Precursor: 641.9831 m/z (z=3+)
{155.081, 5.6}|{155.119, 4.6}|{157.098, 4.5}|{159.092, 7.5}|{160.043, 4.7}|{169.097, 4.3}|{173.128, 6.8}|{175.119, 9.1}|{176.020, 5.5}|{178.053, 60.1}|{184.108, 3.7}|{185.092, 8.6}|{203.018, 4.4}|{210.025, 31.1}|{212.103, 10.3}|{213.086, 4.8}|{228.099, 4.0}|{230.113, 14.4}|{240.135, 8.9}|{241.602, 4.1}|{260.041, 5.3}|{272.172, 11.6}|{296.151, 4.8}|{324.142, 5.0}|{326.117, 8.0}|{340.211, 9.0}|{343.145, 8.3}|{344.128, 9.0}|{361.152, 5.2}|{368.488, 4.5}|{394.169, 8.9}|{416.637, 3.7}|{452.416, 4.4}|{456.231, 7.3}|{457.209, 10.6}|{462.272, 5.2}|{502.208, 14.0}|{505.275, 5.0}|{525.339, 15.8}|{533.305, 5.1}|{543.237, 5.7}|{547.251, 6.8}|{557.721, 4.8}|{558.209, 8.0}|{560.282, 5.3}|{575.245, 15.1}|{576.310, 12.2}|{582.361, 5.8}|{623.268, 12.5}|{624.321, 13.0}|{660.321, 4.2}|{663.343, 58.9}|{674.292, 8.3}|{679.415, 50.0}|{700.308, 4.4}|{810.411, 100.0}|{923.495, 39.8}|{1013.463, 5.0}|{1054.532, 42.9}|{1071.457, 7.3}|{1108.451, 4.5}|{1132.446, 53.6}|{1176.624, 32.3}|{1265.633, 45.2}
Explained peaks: y5 (525.34); y6 +G (582.36); y7 +P (679.42); y7^2 (340.21); b2 +HW (324.14); b4 +NH (575.25); b6^2 +PD (394.17); b8^2 +SE (502.21); b9 +E (1132.45); b10^2 +L (623.27); b12^2 +PG (700.31); b9-18^2 (557.72); b9-17^2 (558.21); a2 (296.15); a4 (547.25); internal-PGPPI (462.27); internal-PGPPIA (533.31); Imm-W (159.09)
ID: HWNHPDSEELPGPPIAK, probability 99%
Modifications: none; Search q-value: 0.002; Stretches of unproven order: H1-W2, N3-H4, P5-D6, S7-E8, P13-K17

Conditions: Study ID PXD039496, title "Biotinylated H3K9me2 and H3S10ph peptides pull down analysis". Sample origin: Mus musculus. Recorded for this sample: strain: EGFP-SSC cell line; material: spermatogonial stem cell lysate; time: 48 h differentiation co-culture; extract: biotin-streptavidin peptide pull-down, on-bead digest. Cleaved with trypsin. Data were collected on Orbitrap Fusion Lumos. Where isotope peaks gave a fragment's charge, it was converted to its singly charged m/z.